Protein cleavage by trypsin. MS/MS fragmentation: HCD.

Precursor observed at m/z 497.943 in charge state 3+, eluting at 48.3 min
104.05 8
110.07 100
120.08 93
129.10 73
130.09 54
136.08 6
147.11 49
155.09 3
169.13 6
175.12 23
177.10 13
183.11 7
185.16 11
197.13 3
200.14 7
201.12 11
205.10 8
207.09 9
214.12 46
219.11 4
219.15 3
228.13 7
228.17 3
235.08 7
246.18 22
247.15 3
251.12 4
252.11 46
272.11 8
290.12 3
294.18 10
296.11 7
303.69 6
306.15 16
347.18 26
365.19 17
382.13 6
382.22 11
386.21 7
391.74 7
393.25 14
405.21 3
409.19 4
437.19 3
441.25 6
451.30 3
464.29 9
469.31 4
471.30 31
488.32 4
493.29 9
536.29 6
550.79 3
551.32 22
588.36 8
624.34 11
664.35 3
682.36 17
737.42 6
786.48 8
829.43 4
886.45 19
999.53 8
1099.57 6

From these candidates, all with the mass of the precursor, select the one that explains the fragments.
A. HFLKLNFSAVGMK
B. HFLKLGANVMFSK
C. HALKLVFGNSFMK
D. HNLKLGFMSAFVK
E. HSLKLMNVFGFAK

Best fit: D

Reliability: 0.99
Peak identities: imm. M at 104.05; imm. H at 110.07; imm. F at 120.08; y(1)-H2O at 129.10; y(1)-NH3 at 130.09; y(1) at 147.11; int. GF-CO at 177.10; y(3)²⁺ at 197.13; int. NL-CO at 200.14; int. GF at 205.10; int. AF at 219.11; int. NL at 228.13; y(2)-H2O at 228.17; b(2)-NH3 at 235.08; y(2) at 246.18; b(4)²⁺ at 247.15; b(2) at 252.11; int. MSA-H2O at 272.11; int. MSA at 290.12; b(5)²⁺ at 303.69; int. SAF at 306.15; b(3)-H2O at 347.18; b(3) at 365.19; y(3) at 393.25; int. SAFV at 405.21; int. FMSA at 437.19; y(4) at 464.29; int. NLKL at 469.31; b(4) at 493.29; y(5) at 551.32; b(5)-H2O at 588.36; y(6)-H2O at 664.35; y(6) at 682.36; y(7) at 829.43; y(8) at 886.45; y(9) at 999.53; b(10) at 1099.57